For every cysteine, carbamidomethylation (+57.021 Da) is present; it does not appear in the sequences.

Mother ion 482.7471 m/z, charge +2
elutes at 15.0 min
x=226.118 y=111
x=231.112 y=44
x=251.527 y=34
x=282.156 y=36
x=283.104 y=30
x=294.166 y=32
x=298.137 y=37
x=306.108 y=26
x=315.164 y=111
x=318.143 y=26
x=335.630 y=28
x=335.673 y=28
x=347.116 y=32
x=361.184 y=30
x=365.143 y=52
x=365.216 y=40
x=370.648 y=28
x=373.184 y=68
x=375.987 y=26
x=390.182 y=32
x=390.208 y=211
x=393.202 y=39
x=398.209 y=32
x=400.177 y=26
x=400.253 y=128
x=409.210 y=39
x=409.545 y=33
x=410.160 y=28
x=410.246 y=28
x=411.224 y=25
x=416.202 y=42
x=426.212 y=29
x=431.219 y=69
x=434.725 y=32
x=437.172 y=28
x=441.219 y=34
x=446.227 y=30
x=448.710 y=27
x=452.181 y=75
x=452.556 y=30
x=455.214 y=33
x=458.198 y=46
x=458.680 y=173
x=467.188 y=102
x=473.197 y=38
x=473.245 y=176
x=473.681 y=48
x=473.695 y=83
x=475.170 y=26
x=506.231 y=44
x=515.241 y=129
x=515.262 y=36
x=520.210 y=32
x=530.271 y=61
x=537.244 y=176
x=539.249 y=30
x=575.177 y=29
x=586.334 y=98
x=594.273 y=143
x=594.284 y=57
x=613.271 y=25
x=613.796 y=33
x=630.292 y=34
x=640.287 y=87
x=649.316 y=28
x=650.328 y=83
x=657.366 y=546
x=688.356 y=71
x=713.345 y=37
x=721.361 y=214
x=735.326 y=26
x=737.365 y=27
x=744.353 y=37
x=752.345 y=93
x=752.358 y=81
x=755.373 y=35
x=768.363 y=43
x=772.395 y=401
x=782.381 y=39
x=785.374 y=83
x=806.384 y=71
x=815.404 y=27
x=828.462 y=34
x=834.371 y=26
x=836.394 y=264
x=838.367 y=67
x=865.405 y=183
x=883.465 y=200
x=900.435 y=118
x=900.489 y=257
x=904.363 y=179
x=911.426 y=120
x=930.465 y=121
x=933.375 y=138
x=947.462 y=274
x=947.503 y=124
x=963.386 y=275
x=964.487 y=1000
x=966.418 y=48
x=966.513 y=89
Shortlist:
- KDAIM(ox)GTGR, probability 0.99
Modified residues: oxidation on M5 | Elemental formula: C38H69N13O14S | Precursor error: -1.2 ppm | Matched intensity: 39% | Source protein: NADP-dependent malic enzyme (CCNA_03663, A0A0H3CFK2) | Taxon: Caulobacter vibrioides | Residues whose order the peaks leave open: G6-R9
Ions assigned:
390.21	y4
537.24	y5
650.33	y6
721.36	y7
361.18	y7^2
836.39	y8
315.16	b3
373.18	y4-NH3
473.25	y5-CH4SO
520.21	y5-NH3
657.37	y7-CH4SO
772.40	y8-CH4SO
226.12	b2-H2O
298.14	b3-NH3
410.25	b4-H2O
411.22	b4-NH3
964.49	precursor

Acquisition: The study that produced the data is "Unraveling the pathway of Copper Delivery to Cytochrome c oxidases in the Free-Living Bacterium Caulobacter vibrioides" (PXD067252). The sample comes from Caulobacter vibrioides NA1000. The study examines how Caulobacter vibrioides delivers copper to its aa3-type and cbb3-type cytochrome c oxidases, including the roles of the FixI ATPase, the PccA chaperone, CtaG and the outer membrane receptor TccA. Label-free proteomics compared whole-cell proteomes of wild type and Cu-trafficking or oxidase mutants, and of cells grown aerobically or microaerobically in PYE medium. Conditions of this sample: strain: NA1000; material: whole cells. Peptides were generated by digestion with trypsin. Mass spectrometer used: timsTOF Pro.